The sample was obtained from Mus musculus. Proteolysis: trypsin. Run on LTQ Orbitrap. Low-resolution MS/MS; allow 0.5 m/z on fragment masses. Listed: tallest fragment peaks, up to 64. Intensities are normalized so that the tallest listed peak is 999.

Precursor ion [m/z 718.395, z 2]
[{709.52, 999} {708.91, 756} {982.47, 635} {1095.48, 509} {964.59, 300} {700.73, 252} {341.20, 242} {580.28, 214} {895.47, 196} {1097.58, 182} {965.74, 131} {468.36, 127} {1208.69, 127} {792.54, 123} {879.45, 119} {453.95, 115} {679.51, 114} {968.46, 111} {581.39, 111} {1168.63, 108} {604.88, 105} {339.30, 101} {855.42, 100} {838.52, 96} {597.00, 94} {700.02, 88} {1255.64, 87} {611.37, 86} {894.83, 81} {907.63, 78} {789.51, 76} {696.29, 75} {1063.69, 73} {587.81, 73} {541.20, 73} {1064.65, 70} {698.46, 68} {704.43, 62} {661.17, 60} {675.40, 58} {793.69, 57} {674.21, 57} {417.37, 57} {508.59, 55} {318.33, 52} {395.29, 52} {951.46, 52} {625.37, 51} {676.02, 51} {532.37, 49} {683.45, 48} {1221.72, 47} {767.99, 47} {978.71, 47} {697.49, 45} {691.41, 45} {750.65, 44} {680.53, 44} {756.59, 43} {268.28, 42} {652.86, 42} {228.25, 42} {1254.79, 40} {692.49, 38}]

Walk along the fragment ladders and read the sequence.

Given a precursor m/z of 718.395 and a charge of 2+, the neutral mass equals 1434.775 Da.

y series, C-terminal residue first, counted from water plus a proton (19.018):
y ion 268.28: +249.26 = a gap, left open
y ion 339.30: +71.02 = A
y ion 468.36: +129.06 = E
y ion 838.52: +370.16 = a gap, left open
y ion 895.47: +56.95 = G
y ion 982.47: +87.00 = S
y ion 1095.48: +113.01 = L/I
y ion 1208.69: +113.21 = L/I
MH+ exceeds the last y ion by 227.09, corresponding to a gap that may be A + R, or K/Q + V, or L/I + N (this step gives no order)

The b ladder begins at 1.007 (a proton) and is read from the N-terminus:
b2 228.25: +227.24 = a gap that may be A + R, or K/Q + V, or L/I + N (this step gives no order)
b3 341.20: +112.95 = L/I
b5 541.20: +200.00 = a gap that may be A + E, or L/I + S, or T + V (this step gives no order)
b ion 855.42: +314.22 = a gap that may be K/Q + W (this step gives no order)
b ion 968.46: +113.04 = L/I
b ion 1097.58: +129.12 = E
b ion 1168.63: +71.05 = A
b ion 1255.64: +87.01 = S
From the last b ion to the whole peptide (MH+, less water): 162.13 = a gap, left open

Across the two ladders, b 855.42 to the complement of y 838.52: 257.15 = a gap that may be A + W, or C(+57.02) + P, or E + K/Q, or R + T (this step gives no order)

Together the steps give [227.24 Da]LLSG[257.15 Da]LEAS[162.13 Da], with each open stretch written as its mass. L = Leu or Ile.

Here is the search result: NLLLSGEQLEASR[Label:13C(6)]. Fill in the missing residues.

Gap 227.24 -> NL (227.127)
Gap 257.15 -> EQ (257.101)
Gap 162.13 -> R[Label:13C(6)] (162.121)
The whole peptide comes to 1434.777 Da, against 1434.775 measured.

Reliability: 99%
Peak labels:
708.91: parent-H2O(2+)
982.47: y9
1095.48: y10
341.20: b3
580.28: b6-H2O
895.47: y8
1097.58: b10
468.36: y4
1208.69: y11
968.46: b9
1168.63: b11
604.88: y11(2+)
339.30: y3
855.42: b8
838.52: y7
1255.64: b12
541.20: b5
951.46: b9-NH3
691.41: y6-H2O
268.28: y2
228.25: b2